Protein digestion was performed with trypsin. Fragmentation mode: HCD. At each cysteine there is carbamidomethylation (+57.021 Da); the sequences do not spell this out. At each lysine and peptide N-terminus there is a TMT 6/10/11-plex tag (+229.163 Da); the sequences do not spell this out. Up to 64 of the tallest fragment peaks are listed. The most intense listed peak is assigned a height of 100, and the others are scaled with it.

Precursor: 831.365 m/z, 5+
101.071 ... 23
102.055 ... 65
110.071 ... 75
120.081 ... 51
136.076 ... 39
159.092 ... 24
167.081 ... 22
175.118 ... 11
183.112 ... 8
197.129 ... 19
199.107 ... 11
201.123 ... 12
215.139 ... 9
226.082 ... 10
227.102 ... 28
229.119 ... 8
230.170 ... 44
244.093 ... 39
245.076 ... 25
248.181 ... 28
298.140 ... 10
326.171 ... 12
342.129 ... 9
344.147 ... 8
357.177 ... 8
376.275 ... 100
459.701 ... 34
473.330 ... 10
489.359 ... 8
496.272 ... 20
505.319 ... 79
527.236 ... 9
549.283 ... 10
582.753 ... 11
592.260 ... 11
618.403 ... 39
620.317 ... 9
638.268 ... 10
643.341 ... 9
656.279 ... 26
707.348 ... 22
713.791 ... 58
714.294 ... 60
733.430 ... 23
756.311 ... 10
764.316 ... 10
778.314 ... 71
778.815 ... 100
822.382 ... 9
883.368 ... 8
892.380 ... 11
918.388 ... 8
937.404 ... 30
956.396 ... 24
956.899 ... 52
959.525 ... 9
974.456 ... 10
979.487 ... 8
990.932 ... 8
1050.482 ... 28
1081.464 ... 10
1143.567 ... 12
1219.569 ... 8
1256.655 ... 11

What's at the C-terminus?
It is lysine (K).

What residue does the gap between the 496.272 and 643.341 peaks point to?
Subtraction gives 147.069, which matches the residue mass of phenylalanine (F) (147.068).

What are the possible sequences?
EHFCDYTEDELNEILNGM(+15.99)DEVLDS(+79.97)PEDLEK [probable]

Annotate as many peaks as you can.
mz,ion
376.275,y1
505.319,y2
618.403,y3
733.430,y4
959.525,y6
496.272,b2
643.341,b3
459.701,b5^2+
1081.464,b6
656.279,b8^2+
713.791,b9^2+
778.314,b10^2+
956.396,b13^2+
1143.567,y8-98
1256.655,y9-98
582.753,b7-18^2+
883.368,b12-17^2+
199.107,int(PE-28)
201.123,int(EV-28)
226.082,int(NE-18)
227.102,int(PE)
229.119,int(EV)
244.093,int(NE)
245.076,int(ED)
342.129,int(PED)
344.147,int(DEV)
357.177,int(ELN)
102.055,immonium E
110.071,immonium H
120.081,immonium F
136.076,immonium Y
230.170,cleaved tag
714.294,b9^2+ 13C
778.815,b10^2+ 13C
956.899,b13^2+ 13C

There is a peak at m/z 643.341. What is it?
At m/z 643.341: b3, corresponding to the first 3 residues (EHF), charge 1+.